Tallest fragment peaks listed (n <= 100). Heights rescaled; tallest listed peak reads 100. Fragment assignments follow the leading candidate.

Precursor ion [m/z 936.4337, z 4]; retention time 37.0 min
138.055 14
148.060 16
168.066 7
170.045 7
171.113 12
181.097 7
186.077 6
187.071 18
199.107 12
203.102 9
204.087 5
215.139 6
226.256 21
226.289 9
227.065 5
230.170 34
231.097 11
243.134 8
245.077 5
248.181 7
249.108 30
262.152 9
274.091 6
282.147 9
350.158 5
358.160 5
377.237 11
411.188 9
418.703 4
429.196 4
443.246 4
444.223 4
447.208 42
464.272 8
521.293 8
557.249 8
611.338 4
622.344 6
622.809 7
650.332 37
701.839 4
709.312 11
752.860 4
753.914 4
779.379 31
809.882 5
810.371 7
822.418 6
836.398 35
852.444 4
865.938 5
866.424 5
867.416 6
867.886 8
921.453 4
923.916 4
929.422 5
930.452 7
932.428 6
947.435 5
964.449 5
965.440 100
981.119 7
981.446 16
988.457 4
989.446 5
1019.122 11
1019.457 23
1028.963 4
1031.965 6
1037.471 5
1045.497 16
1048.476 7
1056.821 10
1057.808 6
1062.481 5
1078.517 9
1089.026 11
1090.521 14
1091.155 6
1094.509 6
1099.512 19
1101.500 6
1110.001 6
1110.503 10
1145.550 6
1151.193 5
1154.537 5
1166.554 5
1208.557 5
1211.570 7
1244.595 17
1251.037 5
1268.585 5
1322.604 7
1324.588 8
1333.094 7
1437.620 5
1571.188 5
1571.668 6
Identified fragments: 148.06 y1, 249.11 y2, 350.16 y3, 447.21 y4, 1045.50 y16(2+), 1089.03 y17(2+), 1268.59 y20(2+), 1333.09 y21(2+), 377.24 b1, 464.27 b2, 521.29 b3, 650.33 b4, 779.38 b5, 836.40 b6, 965.44 b7, 1078.52 b8, 1322.60 b10, 1437.62 b11, 981.12 b22(3+), 1019.12 b23(3+), 1056.82 b24(3+), 1099.51 b25(3+), 231.10 y2-18, 429.20 y4-18, 557.25 y5-18, 1324.59 y21-17(2+), 947.44 b7-18, 171.11 internal PT-28, 181.10 internal PT-18, 187.07 internal GE, 199.11 internal PT, 203.10 internal TT, 215.14 internal EI-28, 227.07 internal ED-18, 243.13 internal EI, 245.08 internal ED, 358.16 internal IED, 230.17 tag ion, 981.45 b22(3+) isotope, 1019.46 b23(3+) isotope
Sequences that fit:
- (tmt)-FSGEEGEIEDDESGTENREEK(tmt)DNIQPTTE	very strong
Elemental formula: C148[13C]8H242N38[15N]2O66
Precursor error: +1.0 ppm
Explained intensity: 61%
Bond coverage: 20 of 28
From protein: Thyroid hormone receptor-associated protein 3 (THRAP3, Q9Y2W1)
Residues: 927-955
Observed mass: 3741.706 Da

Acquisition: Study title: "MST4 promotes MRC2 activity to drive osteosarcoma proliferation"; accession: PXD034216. Organism of origin: Homo sapiens. Experimental condition: strain: SaOS-2; material: osteosarcoma cells; tmt mix: MST4 overexpression and empty vector control, three replicates each. The proteins underwent trypsin digestion. Data were collected with HCD fragmentation on Orbitrap Fusion.